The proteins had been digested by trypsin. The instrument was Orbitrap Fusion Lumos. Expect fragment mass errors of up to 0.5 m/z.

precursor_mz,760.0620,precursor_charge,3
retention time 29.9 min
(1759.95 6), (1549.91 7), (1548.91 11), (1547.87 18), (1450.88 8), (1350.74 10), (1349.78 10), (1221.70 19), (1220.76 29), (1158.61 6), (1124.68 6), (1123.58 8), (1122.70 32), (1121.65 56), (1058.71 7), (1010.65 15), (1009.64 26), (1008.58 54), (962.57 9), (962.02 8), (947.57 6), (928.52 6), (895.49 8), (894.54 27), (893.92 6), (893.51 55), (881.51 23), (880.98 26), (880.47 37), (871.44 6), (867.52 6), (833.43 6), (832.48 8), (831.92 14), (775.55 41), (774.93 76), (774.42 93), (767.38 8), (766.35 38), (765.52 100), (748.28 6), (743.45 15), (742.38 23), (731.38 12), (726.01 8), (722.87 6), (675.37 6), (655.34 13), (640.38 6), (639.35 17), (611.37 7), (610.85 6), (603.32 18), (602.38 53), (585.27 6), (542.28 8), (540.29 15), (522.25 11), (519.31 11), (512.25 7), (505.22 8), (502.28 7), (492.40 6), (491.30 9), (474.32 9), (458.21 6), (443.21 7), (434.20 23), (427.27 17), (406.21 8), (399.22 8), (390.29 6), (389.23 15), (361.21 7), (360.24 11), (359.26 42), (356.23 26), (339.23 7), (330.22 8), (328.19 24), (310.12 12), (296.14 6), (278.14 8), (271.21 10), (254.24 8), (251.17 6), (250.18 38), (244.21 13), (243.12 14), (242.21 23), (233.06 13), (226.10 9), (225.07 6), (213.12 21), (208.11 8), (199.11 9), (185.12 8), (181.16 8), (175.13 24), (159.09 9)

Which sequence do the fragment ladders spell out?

Taking the precursor at m/z 760.0620 with its charge of 3+, we get a neutral mass of 2277.164 Da.

y ladder from the C-terminus, baseline water + proton = 19.018:
y1 175.13: +156.11 = R
y3 359.26: +184.13 = a gap that fits A + L/I, or P + S (order open)
y4 474.32: +115.06 = D
y 602.38: +128.06 = a gap that fits K/Q, or A + G (order open)
y 765.52: +163.14 = Y
y 893.51: +127.99 = K/Q
y 1008.58: +115.07 = D
y 1121.65: +113.07 = L/I
y 1220.76: +99.11 = V
y 1349.78: +129.02 = E
y 1450.88: +101.10 = T
y 1547.87: +96.99 = P
y 1759.95: +212.08 = a gap that fits D + P, or L/I + V (order open)
From the final y ion to the full peptide (MH+): 518.22 = a gap of unknown composition

b ions, from the N-terminus, starting at a proton (1.007):
b2 242.21: +241.20 = a gap that fits K/Q + L/I (order open)
b3 356.23: +114.02 = N
b4 519.31: +163.08 = Y
b6 731.38: +212.07 = a gap that fits D + P, or L/I + V (order open)

Result: {241.20}NY{212.07}PTEVLD(K/Q)Y{128.06}D{184.13}R, incomplete where a mass is shown. L = Leu or Ile.

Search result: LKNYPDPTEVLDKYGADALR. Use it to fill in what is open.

LK weighs 241.179, for the gap of 241.20.
PD weighs 212.080, for the gap of 212.07.
GA weighs 128.059, for the gap of 128.06.
AL weighs 184.121, for the gap of 184.13.
Its calculated mass is 2277.164 Da, and the precursor gives 2277.164.

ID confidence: very high, 99%
What each peak is: 175.13 is y1, 359.26 is y3, 474.32 is y4, 602.38 is y6, 765.52 is y7, 893.51 is y8, 1008.58 is y9, 1121.65 is y10, 1220.76 is y11, 610.85 is y11++, 1349.78 is y12, 675.37 is y12++, 1450.88 is y13, 726.01 is y13++, 1547.87 is y14, 774.42 is y14++, 831.92 is y15++, 1759.95 is y16, 880.47 is y16++, 962.02 is y17++, 242.21 is b2, 356.23 is b3, 519.31 is b4, 731.38 is b6, 867.52 is b15++, 271.21 is y2-NH3, 585.27 is y6-NH3, 871.44 is y16-H2O++, 339.23 is b3-NH3, 502.28 is b4-NH3, 328.19 is a3, 491.30 is a4, 360.24 is y3 isotope, 603.32 is y6 isotope, 766.35 is y7 isotope, 1009.64 is y9 isotope, 1122.70 is y10 isotope, 1221.70 is y11 isotope, 1548.91 is y14 isotope